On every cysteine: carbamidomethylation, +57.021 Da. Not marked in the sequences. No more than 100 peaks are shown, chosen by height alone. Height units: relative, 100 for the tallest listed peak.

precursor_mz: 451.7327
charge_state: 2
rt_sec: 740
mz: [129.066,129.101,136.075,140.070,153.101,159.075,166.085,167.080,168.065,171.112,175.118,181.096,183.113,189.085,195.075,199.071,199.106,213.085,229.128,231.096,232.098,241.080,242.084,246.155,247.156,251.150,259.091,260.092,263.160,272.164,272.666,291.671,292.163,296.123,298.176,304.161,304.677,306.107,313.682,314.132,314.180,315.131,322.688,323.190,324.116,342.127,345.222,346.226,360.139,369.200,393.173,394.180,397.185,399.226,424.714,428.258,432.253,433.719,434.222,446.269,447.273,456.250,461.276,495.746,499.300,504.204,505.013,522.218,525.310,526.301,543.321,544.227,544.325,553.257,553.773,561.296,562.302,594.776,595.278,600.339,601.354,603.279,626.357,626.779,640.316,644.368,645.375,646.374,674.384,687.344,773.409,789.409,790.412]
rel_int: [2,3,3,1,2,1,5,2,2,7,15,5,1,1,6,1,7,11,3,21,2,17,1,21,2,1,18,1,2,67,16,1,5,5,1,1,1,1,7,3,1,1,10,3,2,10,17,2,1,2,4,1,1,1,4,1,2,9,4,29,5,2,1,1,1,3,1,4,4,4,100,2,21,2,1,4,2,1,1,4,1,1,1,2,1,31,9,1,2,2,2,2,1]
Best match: EETPTVAR, secure, 99%
Modified residues: none | Matched intensity: 76% | Backbone bonds with an ion: 7 of 7 | Precursor neutral mass: 901.451 Da | Order taken from the database: none
Fragment ions: 171.112 int. VA, 175.118 y1, 181.096 int. TP-H2O, 199.106 int. TP, 229.128 y2-NH3, 231.096 a2, 232.098 a2 isotope, 241.080 b2-H2O, 242.084 b2-H2O isotope, 246.155 y2, 247.156 y2 isotope, 259.091 b2, 260.092 b2 isotope, 263.160 y5-H2O 2+, 272.164 y5 2+, 272.666 y5 2+ isotope, 298.176 int. PTV, 313.682 y6-H2O 2+, 322.688 y6 2+, 323.190 y6 2+ isotope, 342.127 b3-H2O, 345.222 y3, 346.226 y3 isotope, 360.139 b3, 428.258 y4-H2O, 446.269 y4, 447.273 y4 isotope, 525.310 y5-H2O, 543.321 y5, 544.325 y5 isotope, 626.357 y6-H2O, 644.368 y6, 645.375 y6 isotope, 646.374 y6 2nd isotope, 773.409 y7

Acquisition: Proteolytic enzyme: trypsin. Data were collected with HCD fragmentation on Orbitrap Exploris 480.